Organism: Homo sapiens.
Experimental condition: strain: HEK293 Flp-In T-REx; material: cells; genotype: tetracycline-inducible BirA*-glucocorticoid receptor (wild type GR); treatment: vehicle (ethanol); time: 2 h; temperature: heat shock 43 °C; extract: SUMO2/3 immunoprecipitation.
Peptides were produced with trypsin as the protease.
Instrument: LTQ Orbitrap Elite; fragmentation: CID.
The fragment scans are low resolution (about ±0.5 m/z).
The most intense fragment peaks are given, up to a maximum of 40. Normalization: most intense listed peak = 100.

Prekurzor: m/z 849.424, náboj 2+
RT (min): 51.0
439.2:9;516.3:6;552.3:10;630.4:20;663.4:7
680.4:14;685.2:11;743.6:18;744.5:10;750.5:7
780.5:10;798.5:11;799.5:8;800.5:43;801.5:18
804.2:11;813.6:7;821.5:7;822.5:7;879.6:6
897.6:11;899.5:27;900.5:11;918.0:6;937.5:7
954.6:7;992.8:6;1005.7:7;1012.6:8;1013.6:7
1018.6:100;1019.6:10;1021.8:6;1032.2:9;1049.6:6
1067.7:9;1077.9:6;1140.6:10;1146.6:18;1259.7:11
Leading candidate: YFQLQPMLLEMER
Confidence in the match: 90%
Close rivals: nothing close
Modifications: none | Chemical formula: C77H120N18O21S2 | Cleavages seen: 3 of 12 | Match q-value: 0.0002 | Protein: BTB/POZ domain-containing protein KCTD1 (KCTD1, Q719H9) | Precursor neutral mass: 1696.833 Da | Residues whose order the peaks leave open: Y1-Q3, P6-R13
Peak assignments: 439.2 is b3 | 552.3 is b4 | 630.4 is y10 2+ | 663.4 is b5-NH3 | 680.4 is b5 | 1018.6 is y8 | 1019.6 is y8 iso1 | 1146.6 is y9 | 1259.7 is y10